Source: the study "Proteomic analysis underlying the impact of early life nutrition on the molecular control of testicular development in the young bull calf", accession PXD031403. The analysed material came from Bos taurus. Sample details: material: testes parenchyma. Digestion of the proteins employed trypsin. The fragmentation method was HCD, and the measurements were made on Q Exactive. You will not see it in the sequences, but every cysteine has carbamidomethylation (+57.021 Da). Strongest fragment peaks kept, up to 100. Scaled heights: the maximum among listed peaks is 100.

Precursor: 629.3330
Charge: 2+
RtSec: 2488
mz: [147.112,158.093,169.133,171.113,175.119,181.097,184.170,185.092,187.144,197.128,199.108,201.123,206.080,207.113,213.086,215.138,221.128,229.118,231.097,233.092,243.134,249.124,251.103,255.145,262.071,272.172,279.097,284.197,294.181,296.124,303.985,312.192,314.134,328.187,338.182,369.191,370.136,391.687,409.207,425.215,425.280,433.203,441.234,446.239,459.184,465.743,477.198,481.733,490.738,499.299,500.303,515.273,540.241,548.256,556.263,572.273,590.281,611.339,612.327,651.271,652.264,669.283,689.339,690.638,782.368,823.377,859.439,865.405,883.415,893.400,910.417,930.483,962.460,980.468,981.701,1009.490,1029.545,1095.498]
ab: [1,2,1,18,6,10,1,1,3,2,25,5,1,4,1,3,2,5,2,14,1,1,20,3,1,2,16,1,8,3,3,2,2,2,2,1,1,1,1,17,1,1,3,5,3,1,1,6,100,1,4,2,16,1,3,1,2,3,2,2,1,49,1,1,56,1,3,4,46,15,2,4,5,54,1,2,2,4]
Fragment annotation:
147.112: y1
201.123: a2
229.118: b2
328.187: b3
409.207: b8-NH3 2+
465.743: y8 2+
515.273: y9 2+
689.339: y5
859.439: y7
930.483: y8
1029.545: y9
First choice: DIVAGIQHNYK
Match probability: 90%
Chemical formula: C56H88N16O17 | Calculated mass: 1256.6513 Da | Mass error: +0.1 ppm | Explained intensity: 5% | Backbone bonds with an ion: 5 of 10 | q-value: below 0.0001 | Protein match: 5'-nucleotidase domain-containing protein 1 (NT5DC1, Q2TBU5) | Location: 161-171 | Neutral mass: 1256.651 Da | Stretches of unproven order: D1-I2, G5-I6, Q7-Y10